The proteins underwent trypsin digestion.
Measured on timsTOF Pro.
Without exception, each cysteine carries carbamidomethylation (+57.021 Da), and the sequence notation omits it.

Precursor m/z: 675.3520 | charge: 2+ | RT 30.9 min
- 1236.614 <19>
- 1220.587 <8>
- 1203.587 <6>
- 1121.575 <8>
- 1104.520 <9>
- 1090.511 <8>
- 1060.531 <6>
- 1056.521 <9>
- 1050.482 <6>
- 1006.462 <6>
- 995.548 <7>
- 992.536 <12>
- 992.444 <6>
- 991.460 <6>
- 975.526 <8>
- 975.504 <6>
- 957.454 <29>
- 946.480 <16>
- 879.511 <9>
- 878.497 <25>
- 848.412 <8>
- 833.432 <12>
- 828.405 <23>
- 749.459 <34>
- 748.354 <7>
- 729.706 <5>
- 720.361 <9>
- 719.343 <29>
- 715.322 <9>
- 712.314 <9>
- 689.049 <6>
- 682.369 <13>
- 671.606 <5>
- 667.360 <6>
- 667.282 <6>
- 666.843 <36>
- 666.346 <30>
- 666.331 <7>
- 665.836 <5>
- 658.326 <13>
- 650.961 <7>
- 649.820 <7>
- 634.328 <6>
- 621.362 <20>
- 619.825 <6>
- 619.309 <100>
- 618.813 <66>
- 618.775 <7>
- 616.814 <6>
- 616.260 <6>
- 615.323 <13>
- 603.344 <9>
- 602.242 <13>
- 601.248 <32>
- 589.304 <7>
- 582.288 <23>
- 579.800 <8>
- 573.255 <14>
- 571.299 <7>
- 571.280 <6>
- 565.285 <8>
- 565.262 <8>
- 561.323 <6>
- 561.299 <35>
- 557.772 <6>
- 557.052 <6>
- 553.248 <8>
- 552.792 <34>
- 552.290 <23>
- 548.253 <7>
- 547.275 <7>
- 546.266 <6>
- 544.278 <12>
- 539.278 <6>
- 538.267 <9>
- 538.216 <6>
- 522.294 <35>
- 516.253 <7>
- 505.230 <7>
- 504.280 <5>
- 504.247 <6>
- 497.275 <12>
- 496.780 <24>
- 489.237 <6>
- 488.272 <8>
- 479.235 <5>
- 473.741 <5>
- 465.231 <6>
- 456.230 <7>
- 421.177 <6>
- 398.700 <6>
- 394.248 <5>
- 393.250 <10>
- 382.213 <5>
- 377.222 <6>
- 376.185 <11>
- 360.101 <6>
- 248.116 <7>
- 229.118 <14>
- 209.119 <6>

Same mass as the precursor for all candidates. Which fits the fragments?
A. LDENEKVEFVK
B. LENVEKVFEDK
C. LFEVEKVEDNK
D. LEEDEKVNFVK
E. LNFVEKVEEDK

(A)
Tally of matched b and y ions: 18 for A, 4 for B, 5 for C, 7 for D and 4 for E.

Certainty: 99%
Peaks accounted for: 393.25 = y3 | 522.29 = y4 | 621.36 = y5 | 749.46 = y6 | 878.50 = y7 | 992.54 = y8 | 496.78 = y8++ | 1121.58 = y9 | 561.30 = y9++ | 1236.61 = y10 | 618.81 = y10++ | 229.12 = b2 | 601.25 = b5 | 828.41 = b7 | 957.45 = b8 | 479.24 = b8++ | 1104.52 = b9 | 1203.59 = b10 | 504.28 = y4-H2O | 603.34 = y5-H2O | 975.50 = y8-NH3 | 552.29 = y9-H2O++ | 552.79 = y9-NH3++ | 712.31 = b6-NH3 | 573.26 = a5 | 666.35 = parent-H2O++ | 666.84 = parent-NH3++ | 376.19 = internal-VEF | 619.31 = y10++ 13C